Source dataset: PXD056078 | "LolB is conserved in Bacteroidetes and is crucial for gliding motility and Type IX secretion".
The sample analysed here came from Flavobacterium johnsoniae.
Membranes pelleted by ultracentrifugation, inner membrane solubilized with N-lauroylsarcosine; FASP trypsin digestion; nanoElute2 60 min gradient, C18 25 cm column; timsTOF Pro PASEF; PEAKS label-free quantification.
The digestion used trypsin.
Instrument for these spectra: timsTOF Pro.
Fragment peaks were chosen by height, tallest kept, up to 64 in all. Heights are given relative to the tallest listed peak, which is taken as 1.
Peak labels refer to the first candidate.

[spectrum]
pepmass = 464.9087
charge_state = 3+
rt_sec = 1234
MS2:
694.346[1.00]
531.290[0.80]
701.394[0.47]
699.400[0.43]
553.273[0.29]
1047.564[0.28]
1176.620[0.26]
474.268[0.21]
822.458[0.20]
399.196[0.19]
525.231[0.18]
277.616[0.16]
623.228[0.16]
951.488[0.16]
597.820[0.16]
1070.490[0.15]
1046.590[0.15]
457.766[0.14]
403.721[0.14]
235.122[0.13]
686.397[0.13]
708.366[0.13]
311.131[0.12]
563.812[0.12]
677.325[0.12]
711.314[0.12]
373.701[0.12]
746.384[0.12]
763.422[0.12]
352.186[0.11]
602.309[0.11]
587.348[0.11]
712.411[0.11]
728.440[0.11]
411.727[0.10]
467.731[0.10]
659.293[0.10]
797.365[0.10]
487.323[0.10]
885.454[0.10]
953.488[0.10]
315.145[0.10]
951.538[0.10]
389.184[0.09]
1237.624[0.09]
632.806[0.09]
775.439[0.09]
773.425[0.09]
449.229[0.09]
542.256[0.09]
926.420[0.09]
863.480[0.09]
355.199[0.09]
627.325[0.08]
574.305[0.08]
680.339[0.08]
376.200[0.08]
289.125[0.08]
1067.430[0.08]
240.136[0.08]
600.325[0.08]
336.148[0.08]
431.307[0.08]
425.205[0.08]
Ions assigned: 531.290 = y4, 694.346 = y5, 822.458 = y6, 411.727 = y6(2+), 951.488 = y7, 677.325 = y5-NH3, 467.731 = y7-NH3(2+), 1047.564 = y8-NH3, 311.131 = b3-H2O, 425.205 = b4-NH3
Candidate: QAEIEKYNELR
Confidence in the match: 90%
Mass error: -0.2 ppm | Explained intensity: 30% | Backbone bonds with an ion: 4 of 10 | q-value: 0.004 | Source protein: Mechanosensing system component YbdG (SAMN05444388_110139, A0A1M5SU96) | Organism: Flavobacterium johnsoniae | Precursor neutral mass: 1391.704 Da | Order not shown by the fragments: Q1-I4, N8-R11